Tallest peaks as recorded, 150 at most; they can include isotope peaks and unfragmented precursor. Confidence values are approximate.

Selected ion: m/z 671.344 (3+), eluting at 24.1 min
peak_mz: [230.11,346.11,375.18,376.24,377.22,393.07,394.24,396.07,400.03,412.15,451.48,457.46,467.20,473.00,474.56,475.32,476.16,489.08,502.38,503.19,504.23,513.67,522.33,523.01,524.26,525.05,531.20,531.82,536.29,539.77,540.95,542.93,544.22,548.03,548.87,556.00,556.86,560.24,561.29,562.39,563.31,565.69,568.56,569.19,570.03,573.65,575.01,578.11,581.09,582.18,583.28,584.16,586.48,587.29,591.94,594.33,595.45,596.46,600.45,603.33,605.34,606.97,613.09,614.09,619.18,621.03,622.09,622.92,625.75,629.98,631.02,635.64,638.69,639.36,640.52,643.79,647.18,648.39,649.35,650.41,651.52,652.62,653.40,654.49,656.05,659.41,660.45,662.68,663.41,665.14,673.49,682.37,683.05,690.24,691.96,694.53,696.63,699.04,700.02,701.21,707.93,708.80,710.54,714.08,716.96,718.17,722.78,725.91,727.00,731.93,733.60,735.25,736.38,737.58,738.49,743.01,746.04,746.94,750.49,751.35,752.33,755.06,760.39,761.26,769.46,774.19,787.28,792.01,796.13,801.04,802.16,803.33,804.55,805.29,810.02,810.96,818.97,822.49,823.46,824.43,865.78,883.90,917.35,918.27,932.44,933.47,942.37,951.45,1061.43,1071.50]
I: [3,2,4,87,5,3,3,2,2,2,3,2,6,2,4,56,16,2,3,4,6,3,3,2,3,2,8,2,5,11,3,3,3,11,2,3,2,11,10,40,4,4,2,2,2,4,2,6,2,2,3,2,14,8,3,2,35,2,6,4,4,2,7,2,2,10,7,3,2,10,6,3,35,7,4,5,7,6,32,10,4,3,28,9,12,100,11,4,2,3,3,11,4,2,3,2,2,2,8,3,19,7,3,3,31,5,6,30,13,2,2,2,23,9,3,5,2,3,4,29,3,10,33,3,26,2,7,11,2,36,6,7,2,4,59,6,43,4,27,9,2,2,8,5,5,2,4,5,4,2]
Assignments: 376.24 -> y1, 810.02 -> b12-H2O++, 818.97 -> b12++, 649.35 -> y9++, 653.40 -> b9++, 621.03 -> y8++, 531.20 -> b7++ or a3, 951.45 -> y6, 377.22 -> y1 isotope, 822.49 -> y5, 1061.43 -> b7
Best match: [+229.1629]-ESLRGEC[+57.0215]EDMLSK[+229.1629]
Probability: 90%
Modifications: a TMT 6/10/11-plex tag on the N-terminus, carbamidomethylation on C7 and a TMT 6/10/11-plex tag on K13; Chemical formula: C77[13C]8H144N20[15N]2O29S2; Backbone bonds with an ion: 6 of 12; Taxon: Homo sapiens; Precursor neutral mass: 2011.010 Da; Order not shown by the fragments: E1-R4, E6-C7, M10-S12

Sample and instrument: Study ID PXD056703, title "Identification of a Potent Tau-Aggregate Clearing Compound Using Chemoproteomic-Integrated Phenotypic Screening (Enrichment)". Organism of origin: Homo sapiens. Recorded for this sample: strain: SH-SY5Y; material: cell lysate; extract: streptavidin enrichment of probe-labelled proteins. Proteins were digested with trypsin. Fragment spectra were generated by CID and measured on Orbitrap Fusion Lumos. Fragments were measured at unit resolution, so match them within 0.5 m/z.